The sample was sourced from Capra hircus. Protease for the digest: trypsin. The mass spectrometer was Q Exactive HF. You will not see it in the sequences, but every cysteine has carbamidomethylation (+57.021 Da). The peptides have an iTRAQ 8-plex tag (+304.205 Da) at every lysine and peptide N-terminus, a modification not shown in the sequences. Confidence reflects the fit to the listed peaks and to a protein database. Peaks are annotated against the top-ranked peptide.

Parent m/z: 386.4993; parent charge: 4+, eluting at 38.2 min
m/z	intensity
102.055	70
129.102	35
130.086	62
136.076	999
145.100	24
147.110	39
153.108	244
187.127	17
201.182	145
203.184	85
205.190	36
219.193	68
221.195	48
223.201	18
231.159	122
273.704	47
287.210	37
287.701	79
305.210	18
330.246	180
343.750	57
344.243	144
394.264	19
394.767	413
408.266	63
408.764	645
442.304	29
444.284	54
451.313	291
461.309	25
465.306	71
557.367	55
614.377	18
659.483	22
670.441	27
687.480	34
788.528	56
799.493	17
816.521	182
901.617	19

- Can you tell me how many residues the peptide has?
  Number of residues: 7.

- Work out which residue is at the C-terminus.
  K, lysine.

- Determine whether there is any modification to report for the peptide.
  No.

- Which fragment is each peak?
  y(1) +K at 451.313; y(2) +Y at 614.377; b(1) +R at 461.309; b(1)^2+ at 231.159; b(2)^2+ +L at 287.701; b(3) +I at 687.480; b(3)^2+ at 344.243; b(4) +E at 816.521; b(4)^2+ at 408.764; b(5)^2+ +L at 465.306; b(2)-NH3 at 557.367; b(4)-NH3 at 799.493; a(3) at 659.483; a(4) at 788.528; imm(E) at 102.055; imm(Y) at 136.076; intact tag at 305.210

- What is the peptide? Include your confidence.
  1) RLIELYK (confidence 0.99)

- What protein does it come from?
  Transaldolase (TALDO1, A0A452E613), residues 70 to 76 (not unique: other genes encoding it, 1).

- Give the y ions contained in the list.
  y1 and y2.

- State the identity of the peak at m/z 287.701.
  m/z: 287.701 | Ion: b(2)^2+ | Description: the first 2 residues (RL), charge 2+